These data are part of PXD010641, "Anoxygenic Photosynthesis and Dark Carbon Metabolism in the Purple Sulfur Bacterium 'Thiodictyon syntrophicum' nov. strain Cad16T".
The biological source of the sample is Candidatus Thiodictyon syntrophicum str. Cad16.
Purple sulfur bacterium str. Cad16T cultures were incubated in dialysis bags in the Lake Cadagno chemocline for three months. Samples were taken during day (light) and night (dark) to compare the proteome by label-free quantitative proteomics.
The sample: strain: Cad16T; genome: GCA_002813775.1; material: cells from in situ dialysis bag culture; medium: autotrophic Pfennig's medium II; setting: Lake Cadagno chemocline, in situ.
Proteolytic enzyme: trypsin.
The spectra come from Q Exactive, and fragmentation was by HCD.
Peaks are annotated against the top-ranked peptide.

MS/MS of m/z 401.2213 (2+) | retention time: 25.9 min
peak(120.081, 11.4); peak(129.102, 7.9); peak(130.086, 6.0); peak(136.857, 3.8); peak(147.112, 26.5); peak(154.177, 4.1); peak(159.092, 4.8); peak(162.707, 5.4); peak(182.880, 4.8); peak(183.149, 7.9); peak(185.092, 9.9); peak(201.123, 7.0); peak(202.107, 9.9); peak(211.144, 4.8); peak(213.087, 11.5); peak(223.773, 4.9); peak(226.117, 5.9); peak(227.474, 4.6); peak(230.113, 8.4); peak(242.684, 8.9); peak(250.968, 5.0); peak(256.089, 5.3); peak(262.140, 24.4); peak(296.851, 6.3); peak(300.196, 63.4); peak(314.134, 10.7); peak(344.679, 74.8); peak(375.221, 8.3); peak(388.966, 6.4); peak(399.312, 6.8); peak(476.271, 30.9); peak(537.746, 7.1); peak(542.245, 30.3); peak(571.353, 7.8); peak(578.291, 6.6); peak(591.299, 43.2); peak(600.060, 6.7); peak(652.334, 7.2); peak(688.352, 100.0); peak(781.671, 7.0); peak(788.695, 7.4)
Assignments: y6 = 688.35, y6²⁺ = 344.68, y5 = 591.30, y4 = 476.27, int PDTLD = 542.25, y1 = 147.11, y2 = 262.14, int PD = 213.09, int PDT = 314.13, int PD-CO = 185.09, y3 = 375.22, y1-H2O = 129.10, a2 = 183.15, y1-NH3 = 130.09, b2 = 211.14
Best candidate: LPDTLDK
Confidence: very strong, 99%
Chemical formula: C35H60N8O13 | Calculated mass: 800.4280 Da | Intensity explained: 64% | Bonds covered: 6 of 6 | From protein: Membrane protein insertase YidC (yidC, A0A2K8UGD0) | Observed mass: 800.428 Da